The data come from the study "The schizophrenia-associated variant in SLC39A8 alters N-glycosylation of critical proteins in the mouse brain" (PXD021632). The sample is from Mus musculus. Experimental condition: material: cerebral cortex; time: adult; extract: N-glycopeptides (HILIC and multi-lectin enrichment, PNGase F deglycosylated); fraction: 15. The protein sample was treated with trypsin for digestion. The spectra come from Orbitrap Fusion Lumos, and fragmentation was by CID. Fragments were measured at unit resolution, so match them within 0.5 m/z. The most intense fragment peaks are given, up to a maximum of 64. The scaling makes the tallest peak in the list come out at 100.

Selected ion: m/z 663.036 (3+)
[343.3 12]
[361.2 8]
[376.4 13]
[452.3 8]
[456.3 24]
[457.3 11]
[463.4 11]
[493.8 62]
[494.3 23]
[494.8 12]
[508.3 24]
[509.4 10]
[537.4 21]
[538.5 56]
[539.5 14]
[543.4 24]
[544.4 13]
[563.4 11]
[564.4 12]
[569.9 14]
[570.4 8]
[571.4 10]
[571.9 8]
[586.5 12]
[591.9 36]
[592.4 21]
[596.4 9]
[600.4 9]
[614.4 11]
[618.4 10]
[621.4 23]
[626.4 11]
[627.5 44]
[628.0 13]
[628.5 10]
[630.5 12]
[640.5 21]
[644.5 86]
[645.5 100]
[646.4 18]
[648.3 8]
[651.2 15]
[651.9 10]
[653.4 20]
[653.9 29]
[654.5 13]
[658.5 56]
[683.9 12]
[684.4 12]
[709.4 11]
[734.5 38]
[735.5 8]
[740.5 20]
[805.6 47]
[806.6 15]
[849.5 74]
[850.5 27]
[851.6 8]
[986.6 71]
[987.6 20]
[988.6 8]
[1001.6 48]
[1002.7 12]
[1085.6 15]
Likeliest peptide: [TMT6plex]-LLSDFPVHDLIFWR, probability 0.99
Modified residues: a TMT 6/10/11-plex tag on the N-terminus
Calculated mass: 1986.0930 Da
Explained intensity: 54%
Bonds covered: 11 of 13
Organism: Mus musculus
Measured neutral mass: 1986.086 Da
Order not fixed by the main ion series: S3-D4, W13-R14
What each peak is:
343.3  b1
361.2  y2
456.3  b2
493.8  y7^2+
508.3  y3
509.4  y3 iso1
543.4  b3 or y8^2+
569.9  b8^2+
591.9  y9^2+
618.4  b9-H2O^2+
621.4  y4
627.5  b9^2+
630.5  a4
640.5  b4-H2O
658.5  b4
683.9  b10^2+
734.5  y5
735.5  y5 iso1
740.5  b11^2+
805.6  b5
806.6  b5 iso1
849.5  y6
850.5  y6 iso1
986.6  y7
987.6  y7 iso1
1001.6  b7
1002.7  b7 iso1
1085.6  y8